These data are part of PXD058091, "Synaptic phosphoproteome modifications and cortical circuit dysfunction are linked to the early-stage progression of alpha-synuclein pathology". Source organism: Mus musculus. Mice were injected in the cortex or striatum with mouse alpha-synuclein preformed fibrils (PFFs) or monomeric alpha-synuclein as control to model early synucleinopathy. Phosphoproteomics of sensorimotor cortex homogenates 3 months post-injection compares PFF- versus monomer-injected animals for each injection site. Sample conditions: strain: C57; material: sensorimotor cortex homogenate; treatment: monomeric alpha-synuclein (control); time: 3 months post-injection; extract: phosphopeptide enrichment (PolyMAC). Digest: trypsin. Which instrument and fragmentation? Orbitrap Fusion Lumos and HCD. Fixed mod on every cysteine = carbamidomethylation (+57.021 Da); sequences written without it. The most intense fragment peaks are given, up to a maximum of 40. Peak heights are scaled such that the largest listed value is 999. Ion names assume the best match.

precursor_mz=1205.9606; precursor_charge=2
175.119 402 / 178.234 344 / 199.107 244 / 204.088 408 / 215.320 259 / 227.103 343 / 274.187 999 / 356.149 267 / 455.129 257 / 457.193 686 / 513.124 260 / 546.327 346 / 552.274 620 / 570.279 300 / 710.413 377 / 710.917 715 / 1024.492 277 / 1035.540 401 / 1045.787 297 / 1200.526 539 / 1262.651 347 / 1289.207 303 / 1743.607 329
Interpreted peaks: 175.12 (y1); 274.19 (y2); 552.27 (y4); 1200.53 (y9); 199.11 (b2); 457.19 (b4); 570.28 (b5); 227.10 (int PE)
Best match: TPEELEDDS[Phospho]DFEQEDYDVR 90%
Modified residues: phosphorylation on S9
Chemical formula: C97H140N23O47P
Calculated mass: 2409.9010 Da
Mass error: +2.4 ppm
Share of listed intensity explained: 44%
Bonds covered: 7 of 18
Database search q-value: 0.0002
Protein match: Catenin alpha-2 (Ctnna2, Q61301)
Protein's organism: Mus musculus
Neutral mass: 2409.907 Da
Stretches of unproven order: T1-P2, E6-D10, F11-D15, Y16-D17